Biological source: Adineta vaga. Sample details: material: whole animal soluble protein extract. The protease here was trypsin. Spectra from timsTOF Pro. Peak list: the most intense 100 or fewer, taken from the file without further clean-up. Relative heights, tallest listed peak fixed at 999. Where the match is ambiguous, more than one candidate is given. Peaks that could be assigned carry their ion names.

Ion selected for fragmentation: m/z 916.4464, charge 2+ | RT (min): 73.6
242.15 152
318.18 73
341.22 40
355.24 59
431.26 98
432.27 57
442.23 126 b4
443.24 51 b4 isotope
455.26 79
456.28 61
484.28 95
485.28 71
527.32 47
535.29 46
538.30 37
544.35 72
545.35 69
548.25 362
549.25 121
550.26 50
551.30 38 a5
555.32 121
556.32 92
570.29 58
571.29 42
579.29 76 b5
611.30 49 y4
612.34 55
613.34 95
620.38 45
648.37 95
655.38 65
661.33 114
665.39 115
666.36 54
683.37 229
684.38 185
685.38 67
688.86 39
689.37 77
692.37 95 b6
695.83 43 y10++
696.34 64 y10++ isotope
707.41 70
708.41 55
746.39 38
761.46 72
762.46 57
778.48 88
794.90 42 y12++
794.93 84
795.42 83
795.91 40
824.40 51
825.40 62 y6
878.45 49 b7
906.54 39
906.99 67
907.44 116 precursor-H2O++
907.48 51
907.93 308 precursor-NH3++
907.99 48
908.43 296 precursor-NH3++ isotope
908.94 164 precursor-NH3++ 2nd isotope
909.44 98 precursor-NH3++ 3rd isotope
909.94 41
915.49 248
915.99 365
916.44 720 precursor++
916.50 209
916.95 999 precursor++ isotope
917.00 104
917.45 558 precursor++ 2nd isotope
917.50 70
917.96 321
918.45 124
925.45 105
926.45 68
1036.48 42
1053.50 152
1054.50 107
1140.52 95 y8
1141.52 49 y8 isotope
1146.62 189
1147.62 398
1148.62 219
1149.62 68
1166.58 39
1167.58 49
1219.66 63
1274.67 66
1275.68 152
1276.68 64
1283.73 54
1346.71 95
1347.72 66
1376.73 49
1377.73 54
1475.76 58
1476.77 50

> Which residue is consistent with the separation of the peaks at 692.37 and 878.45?
Taking the difference yields 186.08, in agreement with tryptophan (W), residue mass 186.08.

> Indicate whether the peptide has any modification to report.
Yes, the peptide is modified: carbamidomethylation on C13.

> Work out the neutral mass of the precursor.
1830.878 Da; that is (m/z − 1.00728) times 2.

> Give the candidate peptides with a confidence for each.
QDVVHLWEVDIYC[Carbamidomethyl]R (99%)
Looks chimeric with: LLNNPLIQTYLPGSC[Carbamidomethyl]K [z=2] - b3 341.22, b4 455.26, y5 548.25, y6 661.33, b7 778.48, y7 824.40, b8 906.54, y8 925.45, y9 1053.50, y10 1166.58, b11 1283.73, y12 1376.73